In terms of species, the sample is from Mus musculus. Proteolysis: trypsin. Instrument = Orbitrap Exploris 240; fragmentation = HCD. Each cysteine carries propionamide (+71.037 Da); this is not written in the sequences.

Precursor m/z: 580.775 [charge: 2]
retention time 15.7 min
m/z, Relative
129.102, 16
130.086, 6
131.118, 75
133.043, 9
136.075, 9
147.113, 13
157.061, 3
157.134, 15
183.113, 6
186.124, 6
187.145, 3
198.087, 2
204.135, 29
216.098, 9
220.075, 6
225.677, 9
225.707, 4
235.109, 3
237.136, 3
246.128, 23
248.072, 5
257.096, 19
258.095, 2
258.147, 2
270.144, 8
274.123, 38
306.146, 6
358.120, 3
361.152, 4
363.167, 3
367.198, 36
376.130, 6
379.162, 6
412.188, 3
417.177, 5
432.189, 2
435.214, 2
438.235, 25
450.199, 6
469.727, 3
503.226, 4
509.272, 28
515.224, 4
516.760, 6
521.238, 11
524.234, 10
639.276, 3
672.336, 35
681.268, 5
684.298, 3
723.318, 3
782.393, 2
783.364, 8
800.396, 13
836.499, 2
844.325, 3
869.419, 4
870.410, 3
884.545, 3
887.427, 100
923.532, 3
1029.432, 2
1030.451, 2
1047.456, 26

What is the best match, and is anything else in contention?
VCSQYAAYGK, probability 0.99

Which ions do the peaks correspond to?
147.113	y1
204.135	y2
367.198	y3
438.235	y4
509.272	y5
672.336	y6
800.396	y7
887.427	y8
274.123	b2
361.152	b3
723.318	b6
129.102	y1-H2O
130.086	y1-NH3
186.124	y2-H2O
783.364	y7-NH3
869.419	y8-H2O
435.214	y8-H2O^2
246.128	a2
198.087	internal-SQ-H2O
216.098	internal-SQ
235.109	internal-YA
306.146	internal-YAA
363.167	internal-QYA
379.162	internal-SQY
450.199	internal-SQYA
136.075	imm Y

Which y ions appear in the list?
y1, y2, y3, y4, y5, y6, y7 and y8.

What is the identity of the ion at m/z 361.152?
m/z 361.152 is labelled b3, which refers to the first 3 residues (VCS), charge 1+.

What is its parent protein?
Vitamin D-binding protein (Gc, P21614), residues 219 to 228.